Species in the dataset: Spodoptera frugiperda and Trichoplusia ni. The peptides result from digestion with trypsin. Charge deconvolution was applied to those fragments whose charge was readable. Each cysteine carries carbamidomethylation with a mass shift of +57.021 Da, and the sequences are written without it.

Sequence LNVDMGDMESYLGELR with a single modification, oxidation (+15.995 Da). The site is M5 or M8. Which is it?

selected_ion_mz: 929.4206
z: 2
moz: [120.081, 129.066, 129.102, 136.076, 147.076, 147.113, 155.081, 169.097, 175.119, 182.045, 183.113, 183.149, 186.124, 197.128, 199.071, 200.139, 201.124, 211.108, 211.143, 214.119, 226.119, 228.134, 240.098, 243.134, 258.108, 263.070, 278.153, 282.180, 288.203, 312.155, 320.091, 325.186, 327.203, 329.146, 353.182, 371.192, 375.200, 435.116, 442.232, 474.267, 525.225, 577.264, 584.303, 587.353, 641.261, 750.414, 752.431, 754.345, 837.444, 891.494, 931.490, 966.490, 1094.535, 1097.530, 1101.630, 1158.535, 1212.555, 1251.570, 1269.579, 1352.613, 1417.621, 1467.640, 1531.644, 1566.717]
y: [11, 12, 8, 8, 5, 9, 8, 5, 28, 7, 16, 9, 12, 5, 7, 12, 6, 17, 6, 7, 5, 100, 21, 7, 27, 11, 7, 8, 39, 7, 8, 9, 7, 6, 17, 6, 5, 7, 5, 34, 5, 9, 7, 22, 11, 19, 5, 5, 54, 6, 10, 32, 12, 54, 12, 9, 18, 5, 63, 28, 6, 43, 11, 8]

The signal assigned to y9 at 1097.530, y10 at 1212.555 and y11 at 1269.579 is compatible with M5 and not with M8. The site is M5, and the peptide is written LNVDM[+15.9949]GDMESYLGELR.

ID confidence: confident, 99%
Fragment ions:
175.119 → y1
288.203 → y2
474.267 → y4
587.353 → y5
750.414 → y6
837.444 → y7
966.490 → y8
1097.530 → y9
1212.555 → y10
1269.579 → y11
1531.644 → y13
228.134 → b2
327.203 → b3
442.232 → b4
1251.570 → y11-H2O
1352.613 → y12-CH4SO
1467.640 → y13-CH4SO
1566.717 → y14-CH4SO
211.108 → b2-NH3
200.139 → a2
186.124 → int NV-CO
214.119 → int NV
243.134 → int EL
263.070 → int DM[+15.9949]
320.091 → int DM[+15.9949]G
329.146 → int NVD
435.116 → int DM[+15.9949]GD
136.076 → Y immonium